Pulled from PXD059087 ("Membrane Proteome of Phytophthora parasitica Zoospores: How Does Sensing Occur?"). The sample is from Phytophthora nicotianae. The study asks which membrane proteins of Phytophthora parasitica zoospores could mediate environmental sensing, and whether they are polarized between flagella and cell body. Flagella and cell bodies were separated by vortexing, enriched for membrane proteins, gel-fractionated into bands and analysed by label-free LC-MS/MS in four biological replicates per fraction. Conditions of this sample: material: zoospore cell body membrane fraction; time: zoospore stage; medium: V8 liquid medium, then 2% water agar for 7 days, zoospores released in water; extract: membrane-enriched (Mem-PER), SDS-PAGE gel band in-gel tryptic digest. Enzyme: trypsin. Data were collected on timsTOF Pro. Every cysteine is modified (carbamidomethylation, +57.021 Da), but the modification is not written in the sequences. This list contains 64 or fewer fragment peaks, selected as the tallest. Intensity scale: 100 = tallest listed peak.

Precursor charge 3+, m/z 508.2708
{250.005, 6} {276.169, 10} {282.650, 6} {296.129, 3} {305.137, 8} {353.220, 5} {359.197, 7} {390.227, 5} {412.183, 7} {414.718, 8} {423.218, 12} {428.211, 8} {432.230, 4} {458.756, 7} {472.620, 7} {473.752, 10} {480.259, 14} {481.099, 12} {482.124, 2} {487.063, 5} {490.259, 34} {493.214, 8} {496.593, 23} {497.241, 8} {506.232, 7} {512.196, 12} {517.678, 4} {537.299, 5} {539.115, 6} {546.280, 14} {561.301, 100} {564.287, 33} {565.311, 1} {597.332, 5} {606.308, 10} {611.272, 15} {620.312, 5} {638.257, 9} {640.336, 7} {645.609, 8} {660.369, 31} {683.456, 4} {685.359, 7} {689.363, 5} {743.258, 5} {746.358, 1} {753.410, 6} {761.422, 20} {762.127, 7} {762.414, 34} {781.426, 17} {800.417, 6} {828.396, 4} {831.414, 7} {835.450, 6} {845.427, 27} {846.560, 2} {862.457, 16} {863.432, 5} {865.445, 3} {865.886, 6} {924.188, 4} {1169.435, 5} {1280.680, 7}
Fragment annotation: y2 = 276.169, y4 = 490.259, y5 = 561.301, y6 = 660.369, y7 = 761.422, y8 = 862.457, y9^2 = 480.259, b5 = 564.287, b5^2 = 282.650, b8 = 863.432, b8^2 = 432.230, y13-NH3^2 = 689.363, b3-H2O = 305.137, b5-H2O = 546.280, b8-H2O = 845.427, b8-H2O^2 = 423.218
First choice: QGHLQPTTVAVDTR
Estimated confidence: 99%
Molecular formula: C64H107N21O22
Precursor error: +0.4 ppm
Share of listed intensity explained: 49%
Cleavages seen: 7 of 13
Precursor neutral mass: 1521.791 Da
Residues the ladder does not order: Q1-Q5, V11-D12, T13-R14